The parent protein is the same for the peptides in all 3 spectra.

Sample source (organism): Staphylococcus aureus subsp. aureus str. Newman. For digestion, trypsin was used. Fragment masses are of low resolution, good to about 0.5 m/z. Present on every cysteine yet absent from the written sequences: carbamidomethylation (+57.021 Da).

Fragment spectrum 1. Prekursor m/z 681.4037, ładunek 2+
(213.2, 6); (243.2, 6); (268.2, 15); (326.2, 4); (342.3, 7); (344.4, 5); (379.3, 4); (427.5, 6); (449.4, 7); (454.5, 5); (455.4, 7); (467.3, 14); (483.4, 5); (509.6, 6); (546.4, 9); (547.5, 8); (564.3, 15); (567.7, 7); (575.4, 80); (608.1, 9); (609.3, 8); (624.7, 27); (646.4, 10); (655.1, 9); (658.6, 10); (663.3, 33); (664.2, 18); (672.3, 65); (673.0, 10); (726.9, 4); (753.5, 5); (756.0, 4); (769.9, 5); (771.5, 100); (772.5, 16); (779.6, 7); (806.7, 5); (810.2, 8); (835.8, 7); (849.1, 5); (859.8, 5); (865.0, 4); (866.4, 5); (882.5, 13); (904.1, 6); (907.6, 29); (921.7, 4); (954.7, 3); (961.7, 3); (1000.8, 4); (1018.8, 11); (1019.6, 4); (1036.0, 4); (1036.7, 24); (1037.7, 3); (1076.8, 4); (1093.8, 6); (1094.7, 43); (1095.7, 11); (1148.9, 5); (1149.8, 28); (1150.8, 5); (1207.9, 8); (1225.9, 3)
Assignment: LVIEK(+8.01)PFGSDLK(+8.01)
How sure: 99%
Peak identities:
ion	m/z
y2	268.2
y7	771.5
y8	907.6
y8²⁺	454.5
y9	1036.7
y10	1149.8
y10²⁺	575.4
b2	213.2
b3	326.2
b4	455.4
b7	835.8
b10	1094.7
b11	1207.9
y7-H2O	753.5
b9-H2O	961.7
b10-H2O	1076.8
precursor-H2O²⁺	672.3
y7 M+1	772.5
y9 M+1	1037.7
b10 M+1	1095.7
y10 M+1	1150.8

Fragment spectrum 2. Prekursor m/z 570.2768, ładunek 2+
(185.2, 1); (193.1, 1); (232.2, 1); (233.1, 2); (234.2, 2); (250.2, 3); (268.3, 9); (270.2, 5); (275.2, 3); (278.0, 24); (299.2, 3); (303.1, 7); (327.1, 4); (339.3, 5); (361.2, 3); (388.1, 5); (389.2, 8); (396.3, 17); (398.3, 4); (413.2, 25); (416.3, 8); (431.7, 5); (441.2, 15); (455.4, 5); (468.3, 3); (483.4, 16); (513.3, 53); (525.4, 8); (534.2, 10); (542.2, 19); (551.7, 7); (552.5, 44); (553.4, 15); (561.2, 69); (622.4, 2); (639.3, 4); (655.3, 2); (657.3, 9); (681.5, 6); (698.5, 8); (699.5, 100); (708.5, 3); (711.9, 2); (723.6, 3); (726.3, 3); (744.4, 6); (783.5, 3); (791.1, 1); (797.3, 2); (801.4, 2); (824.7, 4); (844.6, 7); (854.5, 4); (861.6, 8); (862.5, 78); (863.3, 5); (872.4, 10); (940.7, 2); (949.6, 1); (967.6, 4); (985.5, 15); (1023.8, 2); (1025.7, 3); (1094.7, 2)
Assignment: GGYYESSGALK(+8.01)
How sure: 99%
Peak identities:
ion	m/z
y2	268.3
y3	339.3
y4	396.3
y5	483.4
y7	699.5
y8	862.5
y8²⁺	431.7
y9	1025.7
y9²⁺	513.3
b3	278.0
b4	441.2
b6	657.3
b7	744.4
b8	801.4
b9	872.4
b10	985.5
y7-H2O	681.5
b6-H2O	639.3
b7-H2O	726.3
b8-H2O	783.5
b9-H2O	854.5
b10-H2O	967.6
a4	413.2
a5 or y10²⁺	542.2
precursor-H2O²⁺	561.2

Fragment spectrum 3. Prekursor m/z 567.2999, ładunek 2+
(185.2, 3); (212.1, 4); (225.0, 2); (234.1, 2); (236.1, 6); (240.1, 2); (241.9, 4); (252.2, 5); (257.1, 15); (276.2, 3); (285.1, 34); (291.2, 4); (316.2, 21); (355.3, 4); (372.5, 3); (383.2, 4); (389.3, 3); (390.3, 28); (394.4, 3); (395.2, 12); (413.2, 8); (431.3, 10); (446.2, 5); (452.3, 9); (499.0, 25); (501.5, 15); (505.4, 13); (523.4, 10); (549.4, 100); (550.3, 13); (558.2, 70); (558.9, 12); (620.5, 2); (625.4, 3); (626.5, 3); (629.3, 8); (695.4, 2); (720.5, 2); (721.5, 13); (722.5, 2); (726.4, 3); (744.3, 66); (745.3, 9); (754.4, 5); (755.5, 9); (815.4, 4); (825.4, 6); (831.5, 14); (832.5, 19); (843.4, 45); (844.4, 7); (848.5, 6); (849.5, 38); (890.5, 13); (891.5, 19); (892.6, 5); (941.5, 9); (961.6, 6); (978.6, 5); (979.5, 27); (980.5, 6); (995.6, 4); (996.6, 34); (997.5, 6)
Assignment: HFQSEDVK(+8.01)K(+8.01)
How sure: 99%
Peak identities:
ion	m/z
y2	291.2
y3	390.3
y4	505.4
y6	721.5
y7	849.5
y8	996.6
y8²⁺	499.0
b2	285.1
b3	413.2
b5	629.3
b6	744.3
b7	843.4
b8	979.5
y7-H2O	831.5
y7-NH3	832.5
y8-H2O	978.6
b3-H2O	395.2
b6-H2O	726.4
b7-H2O	825.4
b8-H2O	961.6
a2	257.1
a7	815.4
precursor-H2O²⁺	558.2
y6 M+1	722.5
b6 M+1	745.3
b7 M+1	844.4
b8 M+1	980.5
y8 M+1	997.5

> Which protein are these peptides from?
Glucose-6-phosphate 1-dehydrogenase (zwf, A0A0H3KGM7).

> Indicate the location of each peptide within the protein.
LVIEKPFGSDLK (148-159), GGYYESSGALK (228-238), HFQSEDVKK (278-286).

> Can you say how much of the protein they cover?
Of 494 residues, they cover 32 (6%).